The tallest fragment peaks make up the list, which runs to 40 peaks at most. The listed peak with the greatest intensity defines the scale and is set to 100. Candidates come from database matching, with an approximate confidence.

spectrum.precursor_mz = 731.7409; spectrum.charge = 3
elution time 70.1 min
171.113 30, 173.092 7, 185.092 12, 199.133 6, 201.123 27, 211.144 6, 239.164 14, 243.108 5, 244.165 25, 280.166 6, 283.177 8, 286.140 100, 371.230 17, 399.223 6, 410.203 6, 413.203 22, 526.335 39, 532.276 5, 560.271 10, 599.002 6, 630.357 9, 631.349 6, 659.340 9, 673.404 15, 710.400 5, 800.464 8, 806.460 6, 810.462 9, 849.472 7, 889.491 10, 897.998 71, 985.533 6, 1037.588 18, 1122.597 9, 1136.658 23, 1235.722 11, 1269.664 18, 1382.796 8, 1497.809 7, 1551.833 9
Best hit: GIDIPSLDFVVNLHFPGKPK
Reliability: 99%
Mods: none
Calculated mass: 2192.1994 Da
Matched intensity: 79%
From protein: ATP-dependent RNA helicase DDX54 (CG6994, Q8SY39)
Position in protein: 344-363
Taxon: Drosophila melanogaster
Neutral mass: 2192.201 Da
Order not fixed by the main ion series: G1-I2, S6-L7, N12-L13, P16-K18, P19-K20
Peaks accounted for: 286.140 is b3, 897.998 is y16 2+, 526.335 is y5, 171.113 is b2, 201.123 is SL internal, 244.165 is y2, 1136.658 is y10, 413.203 is DIPS internal, 1037.588 is y9, 371.230 is a4, 673.404 is y6, 185.092 is PS internal, 1235.722 is y11, 560.271 is PSLDF internal, 889.491 is y16-NH3 2+, 659.340 is PSLDFV internal, 810.462 is y7, 1382.796 is y12, 283.177 is PGK internal, 849.472 is y15 2+, 1497.809 is y13, 211.144 is IP internal, 399.223 is b4

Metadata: Taxonomy: Drosophila melanogaster. Sample details: material: ovary; extract: streptavidin-enriched biotinylated peptides. Proteolysis: trypsin. MS2 spectra: HCD, acquired on Orbitrap Eclipse.